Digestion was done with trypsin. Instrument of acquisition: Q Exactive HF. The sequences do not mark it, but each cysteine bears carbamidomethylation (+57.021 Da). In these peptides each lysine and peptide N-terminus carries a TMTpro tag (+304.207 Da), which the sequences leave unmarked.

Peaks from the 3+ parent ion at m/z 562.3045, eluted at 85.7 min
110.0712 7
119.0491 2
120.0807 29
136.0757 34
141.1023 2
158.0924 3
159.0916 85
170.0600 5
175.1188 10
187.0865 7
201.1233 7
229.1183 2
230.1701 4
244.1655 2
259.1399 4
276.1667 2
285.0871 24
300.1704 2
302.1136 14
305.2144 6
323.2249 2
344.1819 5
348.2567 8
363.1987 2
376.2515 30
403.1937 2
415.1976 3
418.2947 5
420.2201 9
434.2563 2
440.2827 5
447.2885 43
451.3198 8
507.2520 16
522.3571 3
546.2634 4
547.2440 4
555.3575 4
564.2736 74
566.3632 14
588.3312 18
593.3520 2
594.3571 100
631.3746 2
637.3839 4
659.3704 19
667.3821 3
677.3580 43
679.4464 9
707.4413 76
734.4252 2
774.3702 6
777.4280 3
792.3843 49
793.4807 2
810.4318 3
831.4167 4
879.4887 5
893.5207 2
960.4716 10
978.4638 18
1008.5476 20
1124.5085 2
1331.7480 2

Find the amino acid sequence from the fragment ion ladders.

A neutral mass of 1683.892 Da follows from the precursor at m/z 562.3045 with charge 3+.

With water plus a proton (19.018) as the starting point, the y ladder from the C-terminus reads:
y1 175.1188: +156.1010 = R
y2 276.1667: +101.0479 = T
y3 363.1987: +87.0320 = S
y4 420.2201: +57.0214 = G
y5 507.2520: +87.0319 = S
y6 564.2736: +57.0216 = G
y7 677.3580: +113.0844 = L/I
y8 792.3843: +115.0263 = D
y9 978.4638: +186.0795 = W
From the last y ion to the whole peptide (MH+): 706.44 = an open gap

Start at 1.007 (a proton) and follow the b series from the N-terminus:
b1 376.2515: +375.2442 = A with the terminal +304.21
b2 447.2885: +71.0370 = A
b3 594.3571: +147.0686 = F
b4 707.4413: +113.0842 = L/I
b5 893.5207: +186.0794 = W
b6 1008.5476: +115.0269 = D

It matches AAFLWDLGSGSTR, which is 1683.891 Da by calculation. Telling L from I takes more than these masses.

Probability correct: 99%
Marked peaks: [(120.0807, "F immonium"), (158.0924, "y1-NH3"), (159.0916, "W immonium"), (175.1188, "y1"), (201.1233, "int(DL-CO)"), (229.1183, "int(DL)"), (259.1399, "y2-NH3"), (276.1667, "y2"), (300.1704, "int(LW)"), (302.1136, "int(WD)"), (305.2144, "cleaved tag"), (348.2567, "a1"), (363.1987, "y3"), (376.2515, "b1"), (403.1937, "y4-NH3"), (415.1976, "int(LWD)"), (420.2201, "y4"), (447.2885, "b2"), (507.2520, "y5"), (546.2634, "y6-H2O"), (547.2440, "y6-NH3"), (564.2736, "y6"), (566.3632, "a3"), (594.3571, "b3"), (677.3580, "y7"), (679.4464, "a4"), (707.4413, "b4"), (774.3702, "y8-H2O"), (792.3843, "y8"), (893.5207, "b5"), (978.4638, "y9"), (1008.5476, "b6")]